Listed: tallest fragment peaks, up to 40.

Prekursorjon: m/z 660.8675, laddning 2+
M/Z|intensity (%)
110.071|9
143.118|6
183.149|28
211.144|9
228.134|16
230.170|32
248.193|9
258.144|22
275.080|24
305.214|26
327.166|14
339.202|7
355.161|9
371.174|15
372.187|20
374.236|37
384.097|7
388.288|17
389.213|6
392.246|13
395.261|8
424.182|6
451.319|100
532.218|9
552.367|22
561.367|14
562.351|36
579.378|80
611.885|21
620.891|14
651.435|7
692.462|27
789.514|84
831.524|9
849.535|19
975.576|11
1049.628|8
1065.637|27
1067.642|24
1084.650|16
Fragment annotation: 451.319 -> y1; 579.378 -> y2; 692.462 -> y3; 789.514 -> y4; 395.261 -> y4++; 258.144 -> b3; 372.187 -> b4; 532.218 -> b5; 561.367 -> y2-H2O; 562.351 -> y2-NH3; 355.161 -> b4-NH3; 183.149 -> internal-PI-CO; 211.144 -> internal-PI; 228.134 -> internal-IN; 275.080 -> internal-NC(+57.02); 339.202 -> internal-PIQ; 371.174 -> internal-C(+57.02)PI; 305.214 -> whole tag
Candidate: SGINC(+57.02)PIQK(+304.21)
Probability correct: 0.99
Mods: carbamidomethylation on C5 and a TMTpro tag on K9
Calculated monoisotopic mass: 1319.7192 Da
Mass error: +0.9 ppm
Share of listed intensity explained: 61%
Protein: NPC intracellular cholesterol transporter 2 (Npc2, Q9Z0J0)
Location: 95-103
Observed mass: 1319.720 Da

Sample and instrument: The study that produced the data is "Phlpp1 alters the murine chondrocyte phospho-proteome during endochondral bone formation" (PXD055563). Material from Mus musculus was analysed. Conditions of this sample: material: chondrocytes; extract: total protein (unenriched); fraction: 09. The protease used was trypsin. Instrument of acquisition: Orbitrap Fusion Lumos.